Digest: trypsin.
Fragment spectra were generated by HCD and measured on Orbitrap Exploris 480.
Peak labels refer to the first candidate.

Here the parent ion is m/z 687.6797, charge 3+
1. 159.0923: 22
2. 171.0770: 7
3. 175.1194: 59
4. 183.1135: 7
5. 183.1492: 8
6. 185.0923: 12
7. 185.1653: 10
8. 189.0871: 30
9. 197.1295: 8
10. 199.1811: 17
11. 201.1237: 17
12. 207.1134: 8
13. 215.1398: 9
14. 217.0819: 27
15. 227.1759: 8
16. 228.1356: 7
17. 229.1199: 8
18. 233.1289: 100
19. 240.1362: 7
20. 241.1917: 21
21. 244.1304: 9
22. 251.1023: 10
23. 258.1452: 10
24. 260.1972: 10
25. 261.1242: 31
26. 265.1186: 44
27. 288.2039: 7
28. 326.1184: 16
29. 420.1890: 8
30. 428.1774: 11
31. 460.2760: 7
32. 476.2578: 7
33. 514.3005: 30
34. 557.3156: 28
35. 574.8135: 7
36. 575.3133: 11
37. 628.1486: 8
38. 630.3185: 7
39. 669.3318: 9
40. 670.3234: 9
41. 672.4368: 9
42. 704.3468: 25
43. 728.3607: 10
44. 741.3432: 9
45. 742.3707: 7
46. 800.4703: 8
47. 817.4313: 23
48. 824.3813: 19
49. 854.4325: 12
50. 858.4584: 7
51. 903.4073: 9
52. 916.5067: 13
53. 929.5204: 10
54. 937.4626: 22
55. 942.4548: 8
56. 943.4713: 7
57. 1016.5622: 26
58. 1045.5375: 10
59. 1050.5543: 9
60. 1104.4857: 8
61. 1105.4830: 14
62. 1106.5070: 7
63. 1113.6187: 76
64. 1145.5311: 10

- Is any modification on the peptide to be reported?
  None.

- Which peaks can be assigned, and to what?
  a2 (189.0871) | b2 (217.0819) | y6 (704.3468) | y7 (817.4313) | y8 (916.5067) | y9 (1045.5375) | b11 (1145.5311) | y2-H2O (258.1452) | b9 (903.4073) | y4 (460.2760) | y16^2 (858.4584)

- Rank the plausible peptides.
  SEEGLSGKDIEVIEDALEK
Confidence: 0.99
Other candidates: none in contention